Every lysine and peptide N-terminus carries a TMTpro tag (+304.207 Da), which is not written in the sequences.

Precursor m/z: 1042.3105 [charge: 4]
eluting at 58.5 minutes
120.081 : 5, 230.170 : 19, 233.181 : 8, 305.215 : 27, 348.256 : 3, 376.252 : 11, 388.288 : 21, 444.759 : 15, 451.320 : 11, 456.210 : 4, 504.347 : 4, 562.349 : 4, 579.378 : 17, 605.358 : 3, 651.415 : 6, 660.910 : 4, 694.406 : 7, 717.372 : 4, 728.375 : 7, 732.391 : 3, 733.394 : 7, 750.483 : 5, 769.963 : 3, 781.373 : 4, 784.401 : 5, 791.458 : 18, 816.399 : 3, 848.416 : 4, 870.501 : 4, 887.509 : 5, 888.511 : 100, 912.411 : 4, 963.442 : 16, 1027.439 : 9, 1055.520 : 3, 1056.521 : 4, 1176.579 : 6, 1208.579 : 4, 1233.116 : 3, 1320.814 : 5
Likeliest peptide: AM[+15.9949]EEMN[+0.9840]GKDLEGENIEIVFAKPPDQK, secure
Elemental formula: C158[13C]28H301N35[15N]8O58S2
Calculated monoisotopic mass: 4165.2069 Da
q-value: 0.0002
Protein: Heterogeneous nuclear ribonucleoprotein Q (SYNCRIP, O60506)
Protein positions: 387-412
Measured neutral mass: 4165.213 Da
Residues the ladder does not order: M2-E4, G7-D9, L10-E16, I17-V18, F19-A20
Ion assignments:
120.081 : 5 "immonium F", 230.170 : 19 "?", 233.181 : 8 "?", 305.215 : 27 "tag ion", 348.256 : 3 "a1", 376.252 : 11 "b1", 388.288 : 21 "?", 444.759 : 15 "y5^2+", 451.320 : 11 "y1", 456.210 : 4 "?", 504.347 : 4 "internal AK", 562.349 : 4 "y2-NH3", 579.378 : 17 "y2", 605.358 : 3 "internal N[+0.9840]GK", 651.415 : 6 "internal FAK", 660.910 : 4 "y6^2+", 694.406 : 7 "y3", 717.372 : 4 "b4-CH4SO", 728.375 : 7 "?", 732.391 : 3 "?", 733.394 : 7 "?", 750.483 : 5 "internal VFAK", 769.963 : 3 "y8^2+", 781.373 : 4 "b4", 784.401 : 5 "?", 791.458 : 18 "y4", 816.399 : 3 "b9^2+", 848.416 : 4 "b5-CH4SO", 870.501 : 4 "y5-H2O", 887.509 : 5 "?", 888.511 : 100 "y5", 912.411 : 4 "b5", 963.442 : 16 "b6-CH4SO", 1027.439 : 9 "b6", 1055.520 : 3 "?", 1056.521 : 4 "?", 1176.579 : 6 "?", 1208.579 : 4 "b16^2+", 1233.116 : 3 "?", 1320.814 : 5 "y6"

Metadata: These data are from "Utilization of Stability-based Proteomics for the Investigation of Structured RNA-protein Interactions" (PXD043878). The material is from Homo sapiens. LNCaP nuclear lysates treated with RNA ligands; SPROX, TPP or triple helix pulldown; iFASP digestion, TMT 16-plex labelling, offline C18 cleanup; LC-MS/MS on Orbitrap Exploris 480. For digestion, trypsin was used. Instrument: Orbitrap Exploris 480 (fragmentation by HCD).